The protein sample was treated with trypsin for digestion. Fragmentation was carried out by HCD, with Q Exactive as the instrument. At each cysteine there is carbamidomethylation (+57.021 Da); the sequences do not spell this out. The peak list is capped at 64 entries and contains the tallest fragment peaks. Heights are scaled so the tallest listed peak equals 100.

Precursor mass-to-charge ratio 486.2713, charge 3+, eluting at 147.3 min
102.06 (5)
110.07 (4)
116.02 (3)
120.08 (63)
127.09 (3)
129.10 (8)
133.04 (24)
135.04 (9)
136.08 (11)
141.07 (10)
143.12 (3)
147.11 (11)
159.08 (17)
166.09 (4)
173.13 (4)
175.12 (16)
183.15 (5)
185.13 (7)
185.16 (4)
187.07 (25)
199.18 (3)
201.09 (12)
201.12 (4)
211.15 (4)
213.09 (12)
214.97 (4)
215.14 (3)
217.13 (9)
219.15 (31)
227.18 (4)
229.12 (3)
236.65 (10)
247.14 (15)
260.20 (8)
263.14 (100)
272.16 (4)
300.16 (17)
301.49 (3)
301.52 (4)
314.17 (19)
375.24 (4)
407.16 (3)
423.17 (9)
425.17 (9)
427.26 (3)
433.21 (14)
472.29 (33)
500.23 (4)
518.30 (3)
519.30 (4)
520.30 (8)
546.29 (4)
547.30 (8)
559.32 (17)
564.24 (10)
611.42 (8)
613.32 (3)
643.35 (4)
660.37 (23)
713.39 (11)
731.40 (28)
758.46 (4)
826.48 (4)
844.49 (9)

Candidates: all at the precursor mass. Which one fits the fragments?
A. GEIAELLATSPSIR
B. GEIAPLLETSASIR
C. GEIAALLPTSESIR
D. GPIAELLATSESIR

Candidate A: GEIAELLATSPSIR.

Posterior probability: 99%
Assignments: 472.29 = y4; 731.40 = y7; 187.07 = b2; 660.37 = y6; 314.17 = int EIA; 300.16 = b3; 159.08 = a2; 559.32 = y5; 175.12 = y1; 713.39 = y7-H2O; 236.65 = y4++; 844.49 = y8; 102.06 = immonium E; 500.23 = b5; 375.24 = y3; 826.48 = y8-H2O; 272.16 = a3; 427.26 = int IAEL; 613.32 = b6